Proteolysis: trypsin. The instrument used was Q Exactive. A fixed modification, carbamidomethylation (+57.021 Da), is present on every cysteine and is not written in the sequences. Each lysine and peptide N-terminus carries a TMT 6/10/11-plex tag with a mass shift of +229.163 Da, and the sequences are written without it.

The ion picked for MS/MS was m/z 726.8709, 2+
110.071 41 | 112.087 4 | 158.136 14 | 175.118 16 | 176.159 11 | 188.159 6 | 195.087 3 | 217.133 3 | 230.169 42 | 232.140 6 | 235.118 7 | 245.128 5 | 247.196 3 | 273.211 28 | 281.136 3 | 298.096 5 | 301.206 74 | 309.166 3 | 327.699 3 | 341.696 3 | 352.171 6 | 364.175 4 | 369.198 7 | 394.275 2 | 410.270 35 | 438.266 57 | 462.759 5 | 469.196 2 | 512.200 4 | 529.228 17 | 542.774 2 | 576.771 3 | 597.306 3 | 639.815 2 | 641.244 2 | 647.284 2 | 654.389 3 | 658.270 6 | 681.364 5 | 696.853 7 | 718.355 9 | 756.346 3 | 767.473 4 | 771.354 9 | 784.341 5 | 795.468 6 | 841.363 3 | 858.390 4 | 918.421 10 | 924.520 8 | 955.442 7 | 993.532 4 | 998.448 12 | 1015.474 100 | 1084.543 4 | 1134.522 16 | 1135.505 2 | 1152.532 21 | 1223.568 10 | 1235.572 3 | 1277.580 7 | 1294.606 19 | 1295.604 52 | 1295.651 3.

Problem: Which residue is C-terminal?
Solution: Arginine (R).

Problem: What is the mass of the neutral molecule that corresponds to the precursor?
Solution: 1451.727 Da, i.e. (m/z − 1.00728) × 2.

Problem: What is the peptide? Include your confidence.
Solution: AHPFIECHGR
How sure: 99%

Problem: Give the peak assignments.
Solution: imm. H = 110.071; imm. R-NH3 = 112.087; y1 = 175.118; internal HG = 195.087; internal PF-CO = 217.133; cleaved tag = 230.169; y2 = 232.140; internal HP = 235.118; internal PF = 245.128; a1 = 273.211; internal CH = 298.096; b1 = 301.206; y3-NH3 = 352.171; y3 = 369.198; a2 = 410.270; b2 = 438.266; b6 2+ = 462.759; y4-NH3 = 512.200; y4 = 529.228; b7 2+ = 542.774; y9 2+ = 576.771; b9 2+ = 639.815; y5-NH3 = 641.244; internal PFIEC = 647.284; y5 = 658.270; parent-NH3 2+ = 718.355; a5 = 767.473; y6 = 771.354; internal PFIECH = 784.341; b5 = 795.468; y7 = 918.421; y8-NH3 = 998.448; y8 = 1015.474; b7 = 1084.543; y9-H2O = 1134.522; y9-NH3 = 1135.505; y9 = 1152.532